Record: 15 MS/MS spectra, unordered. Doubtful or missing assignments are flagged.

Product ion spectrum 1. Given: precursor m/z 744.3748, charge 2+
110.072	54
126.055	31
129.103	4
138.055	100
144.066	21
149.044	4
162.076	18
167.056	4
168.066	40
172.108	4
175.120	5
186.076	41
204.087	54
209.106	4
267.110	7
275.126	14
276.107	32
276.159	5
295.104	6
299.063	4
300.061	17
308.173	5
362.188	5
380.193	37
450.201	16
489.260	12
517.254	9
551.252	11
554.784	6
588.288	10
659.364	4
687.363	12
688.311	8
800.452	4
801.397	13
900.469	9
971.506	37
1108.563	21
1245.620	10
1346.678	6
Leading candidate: IEHHAVLHTC[+71.0371]EK (confidence 90%)
Observed mass: 1486.735 Da
Explained peaks:
110.072 → Imm-H
971.506 → y8
380.193 → b3
1108.563 → y9
450.201 → y3
801.397 → y6
489.260 → a4
687.363 → b6
551.252 → y4
588.288 → b5
1245.620 → y10
517.254 → b4
900.469 → y7
688.311 → y5
554.784 → y9++
276.159 → y2
362.188 → b3-H2O
308.173 → int. HAV
659.364 → a6
129.103 → y1-H2O
800.452 → b7

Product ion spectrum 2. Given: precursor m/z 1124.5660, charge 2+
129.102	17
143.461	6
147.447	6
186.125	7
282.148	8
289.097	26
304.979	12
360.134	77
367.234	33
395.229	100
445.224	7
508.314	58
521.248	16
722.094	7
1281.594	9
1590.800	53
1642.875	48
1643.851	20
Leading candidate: C[+71.0371]NALGKPVITATQMLDSMQR (confidence 90%)
Observed mass: 2247.117 Da
Explained peaks:
360.134 → b3
1590.800 → y14
289.097 → b2
521.248 → y4
1281.594 → y11

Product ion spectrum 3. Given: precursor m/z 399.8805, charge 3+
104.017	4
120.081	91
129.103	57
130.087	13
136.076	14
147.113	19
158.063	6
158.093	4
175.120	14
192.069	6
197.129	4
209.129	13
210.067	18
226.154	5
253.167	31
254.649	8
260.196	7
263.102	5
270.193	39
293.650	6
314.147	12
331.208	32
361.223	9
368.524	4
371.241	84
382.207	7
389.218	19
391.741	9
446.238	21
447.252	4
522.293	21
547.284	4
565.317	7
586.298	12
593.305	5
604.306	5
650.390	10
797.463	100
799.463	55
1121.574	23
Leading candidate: no reliable match
Observed mass: 1196.620 Da

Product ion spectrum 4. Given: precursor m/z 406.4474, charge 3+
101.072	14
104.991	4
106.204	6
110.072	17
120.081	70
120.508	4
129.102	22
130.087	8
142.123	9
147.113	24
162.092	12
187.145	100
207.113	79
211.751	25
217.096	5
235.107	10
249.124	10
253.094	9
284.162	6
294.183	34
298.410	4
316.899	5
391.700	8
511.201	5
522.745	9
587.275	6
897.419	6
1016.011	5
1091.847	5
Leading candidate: unassigned
Observed mass: 1216.320 Da

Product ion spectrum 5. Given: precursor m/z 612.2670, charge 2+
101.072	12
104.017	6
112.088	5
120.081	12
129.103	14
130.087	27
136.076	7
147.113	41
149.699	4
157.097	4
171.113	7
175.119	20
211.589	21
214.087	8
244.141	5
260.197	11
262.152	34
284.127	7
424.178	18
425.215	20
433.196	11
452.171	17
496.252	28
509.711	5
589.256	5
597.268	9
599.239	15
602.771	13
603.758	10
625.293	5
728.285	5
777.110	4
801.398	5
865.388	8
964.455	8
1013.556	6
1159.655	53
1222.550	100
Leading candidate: no reliable match
Observed mass: 1222.519 Da

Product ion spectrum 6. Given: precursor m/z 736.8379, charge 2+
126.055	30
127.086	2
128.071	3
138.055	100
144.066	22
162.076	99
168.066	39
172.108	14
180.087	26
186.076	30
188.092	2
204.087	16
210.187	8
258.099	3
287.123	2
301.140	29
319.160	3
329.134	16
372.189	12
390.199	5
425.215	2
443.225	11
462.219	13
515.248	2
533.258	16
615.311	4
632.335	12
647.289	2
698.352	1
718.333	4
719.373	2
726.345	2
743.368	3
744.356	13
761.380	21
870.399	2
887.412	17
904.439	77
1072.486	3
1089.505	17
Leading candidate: no confident match
Observed mass: 1471.661 Da

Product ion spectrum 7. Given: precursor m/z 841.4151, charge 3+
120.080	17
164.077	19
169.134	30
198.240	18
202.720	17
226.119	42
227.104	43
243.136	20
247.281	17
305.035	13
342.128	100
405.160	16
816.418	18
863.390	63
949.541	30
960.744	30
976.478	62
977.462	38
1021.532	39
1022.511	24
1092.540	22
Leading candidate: ERYGLDEIPEDIAELFDAIGEK (confidence 60%)
Observed mass: 2521.223 Da
Explained peaks:
342.128 → int. PED
863.390 → b7
976.478 → b8
1021.532 → y9
1092.540 → y10
120.080 → Imm-F

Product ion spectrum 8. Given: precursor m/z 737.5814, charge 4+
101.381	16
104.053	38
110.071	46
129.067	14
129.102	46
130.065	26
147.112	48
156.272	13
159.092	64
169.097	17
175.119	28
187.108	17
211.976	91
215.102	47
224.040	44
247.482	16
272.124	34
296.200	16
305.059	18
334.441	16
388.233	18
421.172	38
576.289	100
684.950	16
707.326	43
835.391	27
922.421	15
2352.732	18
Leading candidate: RSESEHDVWETGHSSTSLSGAMGMAAAR (confidence 90%)
Mods: none; Molecular formula: C119H187N39O45S2; Calculated monoisotopic mass: 2946.2985 Da; Observed mass: 2946.296 Da
Explained peaks:
576.289 → y6
159.092 → Imm-W
215.102 → int. DV
110.071 → Imm-H
707.326 → y7
104.053 → Imm-M
421.172 → b7++
175.119 → y1
835.391 → y9
388.233 → y4
187.108 → int. DV-CO
922.421 → y10
129.067 → int. GA

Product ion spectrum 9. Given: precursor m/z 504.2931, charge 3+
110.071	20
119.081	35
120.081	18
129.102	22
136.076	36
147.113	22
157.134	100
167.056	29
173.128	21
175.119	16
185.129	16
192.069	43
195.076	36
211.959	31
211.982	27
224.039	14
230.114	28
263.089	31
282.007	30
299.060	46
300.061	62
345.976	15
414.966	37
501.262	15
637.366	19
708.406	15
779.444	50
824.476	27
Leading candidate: none found
Observed mass: 1509.857 Da

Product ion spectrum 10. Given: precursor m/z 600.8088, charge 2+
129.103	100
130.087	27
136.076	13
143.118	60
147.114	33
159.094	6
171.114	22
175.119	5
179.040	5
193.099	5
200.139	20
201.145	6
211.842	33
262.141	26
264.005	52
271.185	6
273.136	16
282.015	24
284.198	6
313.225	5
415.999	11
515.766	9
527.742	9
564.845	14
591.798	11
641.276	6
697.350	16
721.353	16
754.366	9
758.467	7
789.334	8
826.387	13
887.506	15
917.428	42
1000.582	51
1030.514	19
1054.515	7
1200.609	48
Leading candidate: K(ac)LADGVTDPDK (confidence 50%) or (ac)-KLADGVTDPDK (confidence 25%)
Observed mass: 1199.603 Da
Explained peaks (top candidate):
129.103 → y1-H2O
143.118 → a1
917.428 → y9
147.114 → y1
130.087 → y1-NH3
262.141 → y2
1030.514 → y10
515.766 → y10++
1054.515 → b10
284.198 → b2

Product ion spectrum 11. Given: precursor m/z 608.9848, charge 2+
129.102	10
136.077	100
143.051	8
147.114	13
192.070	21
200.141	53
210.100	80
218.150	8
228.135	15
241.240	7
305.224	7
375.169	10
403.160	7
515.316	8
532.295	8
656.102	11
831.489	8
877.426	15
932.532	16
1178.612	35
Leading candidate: not identified
Observed mass: 1215.955 Da

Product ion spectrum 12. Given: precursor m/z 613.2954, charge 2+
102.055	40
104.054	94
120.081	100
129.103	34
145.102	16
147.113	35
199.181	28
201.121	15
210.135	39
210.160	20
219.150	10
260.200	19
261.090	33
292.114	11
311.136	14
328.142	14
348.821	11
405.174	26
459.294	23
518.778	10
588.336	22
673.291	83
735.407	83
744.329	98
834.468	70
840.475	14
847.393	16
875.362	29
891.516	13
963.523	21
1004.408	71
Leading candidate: none found
Observed mass: 1224.576 Da

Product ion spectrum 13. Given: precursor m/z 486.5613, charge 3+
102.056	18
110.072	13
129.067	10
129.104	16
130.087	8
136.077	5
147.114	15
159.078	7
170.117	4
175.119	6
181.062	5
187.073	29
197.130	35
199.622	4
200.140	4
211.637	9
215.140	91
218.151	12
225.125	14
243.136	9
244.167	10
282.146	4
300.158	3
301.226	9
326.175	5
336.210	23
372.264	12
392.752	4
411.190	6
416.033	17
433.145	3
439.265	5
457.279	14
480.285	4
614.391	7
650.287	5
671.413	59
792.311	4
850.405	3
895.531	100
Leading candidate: unknown
Observed mass: 1456.662 Da

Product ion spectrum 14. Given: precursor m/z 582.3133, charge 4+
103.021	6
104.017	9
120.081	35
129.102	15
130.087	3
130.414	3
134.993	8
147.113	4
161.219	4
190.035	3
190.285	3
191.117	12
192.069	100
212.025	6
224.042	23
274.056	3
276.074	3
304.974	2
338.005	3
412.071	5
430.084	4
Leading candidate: no confident match
Observed mass: 2325.224 Da

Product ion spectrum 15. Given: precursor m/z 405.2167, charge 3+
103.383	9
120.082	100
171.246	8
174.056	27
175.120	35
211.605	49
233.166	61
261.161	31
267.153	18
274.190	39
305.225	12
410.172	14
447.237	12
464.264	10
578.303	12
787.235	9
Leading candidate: MK(ac)HLTSAEVR (confidence 25%) or (ac)-MKHLTSAEVR (confidence 15%)
Observed mass: 1212.628 Da
Explained peaks (top candidate):
274.190 → y2
175.120 → y1

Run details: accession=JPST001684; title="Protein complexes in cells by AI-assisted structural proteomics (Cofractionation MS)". The biological material was derived from Bacillus subtilis subsp. subtilis str. 168. Digest: trypsin. Data were collected on Q Exactive.